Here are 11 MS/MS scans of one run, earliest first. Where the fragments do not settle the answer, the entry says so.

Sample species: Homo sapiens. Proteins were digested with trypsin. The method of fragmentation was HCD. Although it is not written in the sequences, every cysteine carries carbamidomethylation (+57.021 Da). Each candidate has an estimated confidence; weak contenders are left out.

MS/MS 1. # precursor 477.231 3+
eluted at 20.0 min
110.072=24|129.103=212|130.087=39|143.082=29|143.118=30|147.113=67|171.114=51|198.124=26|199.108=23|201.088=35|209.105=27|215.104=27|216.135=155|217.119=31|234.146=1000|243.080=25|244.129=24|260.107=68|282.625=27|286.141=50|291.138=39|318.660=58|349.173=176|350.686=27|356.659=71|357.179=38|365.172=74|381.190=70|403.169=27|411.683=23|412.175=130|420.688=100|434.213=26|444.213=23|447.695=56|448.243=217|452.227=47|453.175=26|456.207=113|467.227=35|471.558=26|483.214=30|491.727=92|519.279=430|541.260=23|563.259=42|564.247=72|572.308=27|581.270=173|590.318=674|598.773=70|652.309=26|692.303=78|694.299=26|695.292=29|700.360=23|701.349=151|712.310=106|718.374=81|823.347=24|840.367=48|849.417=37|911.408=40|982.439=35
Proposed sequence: KDHAEMQAAVDSK
Assignment confidence: near certain, 99%
Other possibilities: nothing close
Calculated monoisotopic mass: 1428.6667 Da
Taxon: Homo sapiens
Residues whose order the peaks leave open: K1-D2
Ions assigned:
y1	147.113
y2	234.146
y3	349.173
y4	448.243
y5	519.279
y6	590.318
y7	718.374
y8	849.417
b2	244.129
b3	381.190
b4	452.227
b5	581.270
b5²⁺	291.138
b6	712.310
b6²⁺	356.659
b7	840.367
b7²⁺	420.688
b8	911.408
b8²⁺	456.207
b9	982.439
b9²⁺	491.727
b10²⁺	541.260
b11²⁺	598.773
y1-H2O	129.103
y1-NH3	130.087
y2-NH3	217.119
y6-H2O	572.308
y7-H2O	700.360
y7-NH3	701.349
y7-H2O²⁺	350.686
b4-H2O	434.213
b5-H2O	563.259
b5-NH3	564.247
b5-NH3²⁺	282.625
b6-H2O	694.299
b7-NH3	823.347
b7-H2O²⁺	411.683
b7-NH3²⁺	412.175
b8-NH3²⁺	447.695
b9-NH3²⁺	483.214
a2	216.135
prec-NH3³⁺	471.558
internal AA	143.082
internal AV-CO	143.118
internal AV	171.114
internal AE	201.088
internal HA	209.105
internal VD	215.104
internal MQ	260.107
internal AVD	286.141
internal AAVD	357.179
internal DHAE	453.175
imm H	110.072

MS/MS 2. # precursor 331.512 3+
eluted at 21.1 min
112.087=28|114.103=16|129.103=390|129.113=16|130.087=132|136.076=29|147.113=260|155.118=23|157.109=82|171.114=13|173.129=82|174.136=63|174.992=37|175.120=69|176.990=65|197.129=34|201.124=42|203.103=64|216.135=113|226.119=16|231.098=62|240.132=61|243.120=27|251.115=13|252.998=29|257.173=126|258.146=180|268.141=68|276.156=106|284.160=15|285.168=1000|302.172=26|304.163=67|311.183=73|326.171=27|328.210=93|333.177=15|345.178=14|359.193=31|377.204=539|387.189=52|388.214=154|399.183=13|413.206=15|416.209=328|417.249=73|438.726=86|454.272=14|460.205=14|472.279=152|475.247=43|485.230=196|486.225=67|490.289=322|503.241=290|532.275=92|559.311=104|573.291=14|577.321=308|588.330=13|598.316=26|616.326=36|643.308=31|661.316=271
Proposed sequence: RQMSLTEK
Assignment confidence: near certain, 99%
Other possibilities: nothing close
Calculated monoisotopic mass: 991.5121 Da
Taxon: Homo sapiens
Residues whose order the peaks leave open: R1-Q2
Ions assigned:
y1	147.113
y2	276.156
y3	377.204
y4	490.289
y5	577.321
b2	285.168
b3	416.209
b4	503.241
b5	616.326
b6²⁺	359.193
y1-H2O	129.103
y1-NH3	130.087
y2-H2O	258.146
y4-H2O	472.279
y5-H2O	559.311
b2-NH3	268.141
b3-NH3	399.183
b4-H2O	485.230
b4-H2O²⁺	243.120
b5-H2O	598.316
a1	129.113
a2	257.173
a3	388.214
a4	475.247
a5	588.330
internal SL-CO	173.129
internal SL	201.124
internal TE-CO	203.103
internal TE	231.098
internal SLT-H2O	284.160
internal SLT	302.172
imm R-NH3	112.087

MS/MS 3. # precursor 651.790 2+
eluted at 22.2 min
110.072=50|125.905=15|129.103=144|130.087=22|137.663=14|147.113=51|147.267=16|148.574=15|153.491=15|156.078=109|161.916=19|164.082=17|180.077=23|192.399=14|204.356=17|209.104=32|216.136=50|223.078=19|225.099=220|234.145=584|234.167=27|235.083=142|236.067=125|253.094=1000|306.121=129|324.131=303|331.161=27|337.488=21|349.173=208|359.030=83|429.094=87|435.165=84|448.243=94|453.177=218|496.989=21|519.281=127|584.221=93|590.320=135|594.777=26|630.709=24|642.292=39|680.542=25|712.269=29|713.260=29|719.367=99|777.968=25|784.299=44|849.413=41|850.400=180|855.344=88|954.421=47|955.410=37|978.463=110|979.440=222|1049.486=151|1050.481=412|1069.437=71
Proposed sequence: DHAEMQ[+0.9840]AAVDSK
Assignment confidence: near certain, 99%
Other possibilities: nothing close
Calculated monoisotopic mass: 1301.5558 Da
Taxon: Homo sapiens
Residues whose order the peaks leave open: D1-H2
Ions assigned:
y1	147.113
y2	234.145
y3	349.173
y4	448.243
y5	519.281
y6	590.320
y7	719.367
y8	850.400
y9	979.440
y10	1050.481
b2	253.094
b3	324.131
b4	453.177
b5	584.221
b6	713.260
b7	784.299
b8	855.344
b9	954.421
b10	1069.437
y1-H2O	129.103
y1-NH3	130.087
y2-H2O	216.136
y3-H2O	331.161
b2-H2O	235.083
b3-H2O	306.121
b4-H2O	435.165
a2	225.099
internal HA	209.104
imm H	110.072

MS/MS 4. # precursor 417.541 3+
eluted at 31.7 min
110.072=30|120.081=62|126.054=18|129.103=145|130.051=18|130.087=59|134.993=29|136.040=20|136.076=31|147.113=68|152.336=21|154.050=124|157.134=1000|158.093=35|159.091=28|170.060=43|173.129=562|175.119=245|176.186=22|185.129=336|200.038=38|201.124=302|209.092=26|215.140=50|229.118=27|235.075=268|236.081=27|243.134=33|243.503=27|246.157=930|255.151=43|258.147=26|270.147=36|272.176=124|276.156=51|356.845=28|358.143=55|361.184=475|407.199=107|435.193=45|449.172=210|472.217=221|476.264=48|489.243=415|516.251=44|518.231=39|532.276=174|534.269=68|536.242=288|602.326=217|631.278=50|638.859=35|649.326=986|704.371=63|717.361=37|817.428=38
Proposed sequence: SLSM[+15.9949]VDLQDAR
Assignment confidence: near certain, 99%
Other possibilities: nothing close
Calculated monoisotopic mass: 1249.5973 Da
Taxon: Homo sapiens
Residues whose order the peaks leave open: S1-L2, S3-M4
Ions assigned:
y1	175.119
y2	246.157
y3	361.184
y4	489.243
y5	602.326
y6	717.361
b2	201.124
b4	435.193
y1-NH3	158.093
y4-NH3	472.217
b3-H2O	270.147
b5-H2O	516.251
b6-H2O	631.278
a2	173.129
a4	407.199
internal DL	229.118
internal SM[+15.9949]	235.075
internal SM[+15.9949]VD	449.172

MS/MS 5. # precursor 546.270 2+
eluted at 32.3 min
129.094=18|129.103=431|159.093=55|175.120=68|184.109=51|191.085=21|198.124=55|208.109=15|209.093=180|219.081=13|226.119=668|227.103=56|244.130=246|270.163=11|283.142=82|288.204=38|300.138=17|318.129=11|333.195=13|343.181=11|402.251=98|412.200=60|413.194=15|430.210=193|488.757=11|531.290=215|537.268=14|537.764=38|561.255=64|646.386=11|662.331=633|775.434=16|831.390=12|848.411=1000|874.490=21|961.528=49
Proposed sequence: DKWMENLR
Assignment confidence: near certain, 99%
Other possibilities: nothing close
Calculated monoisotopic mass: 1090.5230 Da
Residues whose order the peaks leave open: none
Ions assigned:
y1	175.120
y2	288.204
y3	402.251
y4	531.290
y5	662.331
y6	848.411
y7²⁺	488.757
b2	244.130
b3	430.210
b4	561.255
y6-NH3	831.390
b2-H2O	226.119
b2-NH3	227.103
b3-H2O	412.200
prec-H2O²⁺	537.268
internal WM	318.129
imm W	159.093

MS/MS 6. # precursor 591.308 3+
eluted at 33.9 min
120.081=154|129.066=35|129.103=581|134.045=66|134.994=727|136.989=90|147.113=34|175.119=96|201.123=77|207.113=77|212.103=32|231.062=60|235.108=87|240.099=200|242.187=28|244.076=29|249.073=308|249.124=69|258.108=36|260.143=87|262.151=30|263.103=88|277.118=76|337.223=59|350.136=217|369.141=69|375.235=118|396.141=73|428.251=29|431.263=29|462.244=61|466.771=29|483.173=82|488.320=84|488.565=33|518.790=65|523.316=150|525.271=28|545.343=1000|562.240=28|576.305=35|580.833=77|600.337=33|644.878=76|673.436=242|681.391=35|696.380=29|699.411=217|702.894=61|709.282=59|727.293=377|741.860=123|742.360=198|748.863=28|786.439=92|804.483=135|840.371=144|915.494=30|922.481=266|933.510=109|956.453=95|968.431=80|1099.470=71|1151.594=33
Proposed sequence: [-17.0265]-QQEDKDIQMKGIISR
Assignment confidence: near certain, 99%
Other possibilities: nothing close
Calculated monoisotopic mass: 1770.8934 Da
Taxon: Homo sapiens
Residues whose order the peaks leave open: Q1-Q2
Ions assigned:
y1	175.119
y2	262.151
y3	375.235
y4	488.320
y5	545.343
y6	673.436
y6²⁺	337.223
y7	804.483
y8²⁺	466.771
y9²⁺	523.316
y10²⁺	580.833
y11²⁺	644.878
b2	240.099
b3	369.141
b6	727.293
b7	840.371
b8	968.431
b9	1099.470
y8-NH3	915.494
b6-H2O	709.282
a2	212.103
internal IS	201.123
internal QE	258.108
internal MK	260.143

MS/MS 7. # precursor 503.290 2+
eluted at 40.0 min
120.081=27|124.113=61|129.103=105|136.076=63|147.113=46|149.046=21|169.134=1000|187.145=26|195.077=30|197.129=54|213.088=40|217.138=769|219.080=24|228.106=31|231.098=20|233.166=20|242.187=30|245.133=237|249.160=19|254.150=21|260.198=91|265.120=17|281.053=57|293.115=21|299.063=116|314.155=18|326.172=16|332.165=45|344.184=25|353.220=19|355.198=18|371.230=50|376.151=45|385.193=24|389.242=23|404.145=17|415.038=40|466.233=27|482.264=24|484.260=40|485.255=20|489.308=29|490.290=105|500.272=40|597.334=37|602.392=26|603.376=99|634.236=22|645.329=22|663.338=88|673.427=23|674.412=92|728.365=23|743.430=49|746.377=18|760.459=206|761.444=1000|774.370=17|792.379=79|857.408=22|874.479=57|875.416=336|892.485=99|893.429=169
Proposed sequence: LMSALTQ[+0.9840]LK
Assignment confidence: very likely, 90%
Other possibilities: nothing close
Calculated monoisotopic mass: 1004.5576 Da
Taxon: Homo sapiens
Residues whose order the peaks leave open: none
Ions assigned:
y1	147.113
y2	260.198
y3	389.242
y4	490.290
y5	603.376
y6	674.412
y7	761.444
y8	892.485
b2	245.133
b3	332.165
b7	746.377
y1-H2O	129.103
y2-H2O	242.187
y3-H2O	371.230
y7-H2O	743.430
y8-H2O	874.479
b3-H2O	314.155
b4-H2O	385.193
b7-H2O	728.365
a2	217.138
internal TQ[+0.9840]-H2O	213.088
internal MS	219.080
internal TQ[+0.9840]	231.098
internal LTQ[+0.9840]-H2O	326.172
internal LTQ[+0.9840]	344.184

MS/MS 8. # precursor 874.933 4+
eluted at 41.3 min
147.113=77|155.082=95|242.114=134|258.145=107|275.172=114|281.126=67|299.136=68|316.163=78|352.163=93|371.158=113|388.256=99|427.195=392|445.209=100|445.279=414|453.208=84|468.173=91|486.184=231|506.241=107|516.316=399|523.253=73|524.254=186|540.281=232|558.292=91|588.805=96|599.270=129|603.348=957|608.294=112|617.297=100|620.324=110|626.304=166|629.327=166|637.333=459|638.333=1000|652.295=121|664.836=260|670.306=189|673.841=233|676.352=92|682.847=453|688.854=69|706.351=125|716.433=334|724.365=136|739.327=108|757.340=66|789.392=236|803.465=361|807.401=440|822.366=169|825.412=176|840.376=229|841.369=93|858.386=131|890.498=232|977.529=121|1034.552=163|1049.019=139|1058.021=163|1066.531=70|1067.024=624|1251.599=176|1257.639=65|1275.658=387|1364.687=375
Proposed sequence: DVHTALSTPGSGQLPGTN[+0.9840]DLASTPGSGSSSISAGLQK
Assignment confidence: near certain, 98%
Other possibilities: nothing close
Calculated monoisotopic mass: 3495.6965 Da
Taxon: Homo sapiens
Residues whose order the peaks leave open: D1-H3, A5-L6, P9-Q13, P15-S22, P24-S26
Ions assigned:
y1	147.113
y2	275.172
y3	388.256
y4	445.279
y5	516.316
y6	603.348
y7	716.433
y8	803.465
y9	890.498
y10	977.529
y11	1034.552
y14	1275.658
y14²⁺	638.333
y15²⁺	688.854
y23²⁺	1067.024
b3	352.163
b4	453.208
b6	637.333
b7	724.365
b8	825.412
b13	1251.599
b13²⁺	626.304
b14	1364.687
b14²⁺	682.847
y2-NH3	258.145
y14-H2O	1257.639
y14-H2O²⁺	629.327
y23-H2O²⁺	1058.021
b5-H2O	506.241
b7-H2O	706.351
b8-H2O	807.401
b13-H2O²⁺	617.297
b14-H2O²⁺	673.841
internal PG	155.082
internal PGS	242.114
internal PGSG	299.136
internal PGTN[+0.9840]	371.158
internal PGSGQ	427.195
internal PGTN[+0.9840]D	486.184
internal PGSGQL	540.281
internal PGTN[+0.9840]DL	599.270

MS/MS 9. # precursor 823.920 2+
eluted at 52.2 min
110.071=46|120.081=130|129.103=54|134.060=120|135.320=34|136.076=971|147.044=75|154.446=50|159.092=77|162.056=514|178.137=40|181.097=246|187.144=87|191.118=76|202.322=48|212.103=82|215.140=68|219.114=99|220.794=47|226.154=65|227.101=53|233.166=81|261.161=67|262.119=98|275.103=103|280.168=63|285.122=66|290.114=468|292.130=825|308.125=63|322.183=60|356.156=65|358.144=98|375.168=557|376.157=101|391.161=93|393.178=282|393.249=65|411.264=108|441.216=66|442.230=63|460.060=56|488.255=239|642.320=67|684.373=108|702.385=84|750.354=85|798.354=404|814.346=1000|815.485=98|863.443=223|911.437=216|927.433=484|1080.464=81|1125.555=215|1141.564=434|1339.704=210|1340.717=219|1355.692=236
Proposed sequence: YQTITILPM[+15.9949]EMYK
Assignment confidence: likely, 80%
Other possibilities: YQTITILPMEM[+15.9949]YK (long shot, 10%)
Taxon: Homo sapiens
Ions assigned for the leading candidate:
y3	441.216
y6	814.346
y7	927.433
y9	1141.564
y11	1355.692
b2	292.130
b3	393.178
y1-H2O	129.103
y6-CH4SO	750.354
b2-NH3	275.103
b3-H2O	375.168
b4-H2O	488.255
b6-H2O	702.385
internal TI-CO	187.144
internal TI	215.140
imm Y	136.076

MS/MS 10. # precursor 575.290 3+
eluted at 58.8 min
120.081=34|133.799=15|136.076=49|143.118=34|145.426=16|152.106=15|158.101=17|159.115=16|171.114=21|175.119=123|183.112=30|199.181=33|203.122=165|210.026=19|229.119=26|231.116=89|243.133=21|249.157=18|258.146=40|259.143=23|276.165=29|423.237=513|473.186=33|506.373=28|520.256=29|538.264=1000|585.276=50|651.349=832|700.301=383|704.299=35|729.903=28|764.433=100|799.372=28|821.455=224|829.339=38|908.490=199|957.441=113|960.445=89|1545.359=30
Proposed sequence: MVIEN[+0.9840]DLSGLIDFTR
Assignment confidence: near certain, 98%
Other possibilities: nothing close
Calculated monoisotopic mass: 1722.8498 Da
Taxon: Homo sapiens
Residues whose order the peaks leave open: M1-V2, I3-L7
Ions assigned:
y1	175.119
y2	276.165
y3	423.237
y4	538.264
y5	651.349
y6	764.433
y7	821.455
y8	908.490
b2	231.116
b9	960.445
y2-NH3	259.143
y4-H2O	520.256
a2	203.122
internal GL-CO	143.118
internal GL	171.114
internal DL	229.119
internal IE	243.133
internal LSG	258.146
internal IEN[+0.9840]D	473.186
imm F	120.081

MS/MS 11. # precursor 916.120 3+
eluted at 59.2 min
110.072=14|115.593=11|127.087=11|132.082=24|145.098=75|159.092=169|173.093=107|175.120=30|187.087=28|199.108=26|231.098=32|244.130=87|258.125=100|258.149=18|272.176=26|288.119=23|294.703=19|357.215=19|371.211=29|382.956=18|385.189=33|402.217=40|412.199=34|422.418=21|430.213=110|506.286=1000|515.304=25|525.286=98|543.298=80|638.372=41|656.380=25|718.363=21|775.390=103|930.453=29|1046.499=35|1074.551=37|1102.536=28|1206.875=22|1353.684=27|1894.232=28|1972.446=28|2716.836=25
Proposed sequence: TAAWLLTMN[+0.9840]AQLLEDEGLGPDPPHR
Assignment confidence: toss-up, 55%
Other possibilities: TAAWLLTMNAQ[+0.9840]LLEDEGLGPDPPHR (long shot, 35%)
Taxon: Homo sapiens
Ions assigned for the leading candidate:
y1	175.120
y4	506.286
y6	718.363
y7	775.390
y10	1074.551
y20²⁺	1102.536
b2	173.093
b3	244.130
b4	430.213
b5	543.298
b6	656.380
b4-H2O	412.199
b5-H2O	525.286
b6-H2O	638.372
a2	145.098
a4	402.217
a5	515.304
internal AW	258.125
internal AWL	371.211
imm H	110.072
imm W	159.092